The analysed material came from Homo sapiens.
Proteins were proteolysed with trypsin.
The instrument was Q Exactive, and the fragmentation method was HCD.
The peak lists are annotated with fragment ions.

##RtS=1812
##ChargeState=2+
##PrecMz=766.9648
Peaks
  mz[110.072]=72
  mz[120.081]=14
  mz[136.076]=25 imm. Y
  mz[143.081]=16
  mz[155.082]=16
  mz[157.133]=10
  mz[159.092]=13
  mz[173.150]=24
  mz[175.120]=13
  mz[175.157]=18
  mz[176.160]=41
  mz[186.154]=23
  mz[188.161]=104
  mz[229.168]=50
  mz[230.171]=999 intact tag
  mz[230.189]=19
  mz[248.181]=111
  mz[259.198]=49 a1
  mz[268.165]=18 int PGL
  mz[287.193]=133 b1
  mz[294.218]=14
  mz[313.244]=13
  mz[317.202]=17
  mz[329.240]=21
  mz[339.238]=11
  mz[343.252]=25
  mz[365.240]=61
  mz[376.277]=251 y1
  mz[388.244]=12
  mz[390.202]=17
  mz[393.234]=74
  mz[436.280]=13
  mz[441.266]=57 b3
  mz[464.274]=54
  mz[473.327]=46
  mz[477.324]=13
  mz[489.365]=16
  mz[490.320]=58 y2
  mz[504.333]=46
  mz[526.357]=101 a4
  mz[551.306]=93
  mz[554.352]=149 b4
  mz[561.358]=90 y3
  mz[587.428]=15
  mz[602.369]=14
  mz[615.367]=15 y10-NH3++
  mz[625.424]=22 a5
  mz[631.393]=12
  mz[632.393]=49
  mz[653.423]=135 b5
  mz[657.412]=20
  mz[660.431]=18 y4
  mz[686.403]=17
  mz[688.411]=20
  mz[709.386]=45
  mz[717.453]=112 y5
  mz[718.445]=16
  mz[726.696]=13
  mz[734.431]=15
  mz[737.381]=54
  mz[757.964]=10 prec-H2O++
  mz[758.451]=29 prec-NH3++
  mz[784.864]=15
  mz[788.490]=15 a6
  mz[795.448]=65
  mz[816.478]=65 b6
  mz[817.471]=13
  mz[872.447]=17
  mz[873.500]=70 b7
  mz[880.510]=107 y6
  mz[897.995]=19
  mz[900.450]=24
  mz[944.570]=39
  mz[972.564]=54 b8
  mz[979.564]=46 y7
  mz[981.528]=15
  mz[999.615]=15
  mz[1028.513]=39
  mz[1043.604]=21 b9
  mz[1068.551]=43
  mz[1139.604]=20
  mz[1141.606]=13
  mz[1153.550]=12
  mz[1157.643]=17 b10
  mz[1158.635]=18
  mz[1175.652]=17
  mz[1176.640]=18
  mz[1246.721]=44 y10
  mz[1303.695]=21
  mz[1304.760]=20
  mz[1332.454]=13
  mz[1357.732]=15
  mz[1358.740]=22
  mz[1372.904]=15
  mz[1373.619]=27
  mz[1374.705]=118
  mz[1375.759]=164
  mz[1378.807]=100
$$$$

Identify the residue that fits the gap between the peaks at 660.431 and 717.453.
The separation is 57.022, consistent with glycine (G) at residue mass 57.021.

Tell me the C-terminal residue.
Residue: lysine (K).

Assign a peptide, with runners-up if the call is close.
  (tmt)-GPGLVYGVANK(tmt)	confident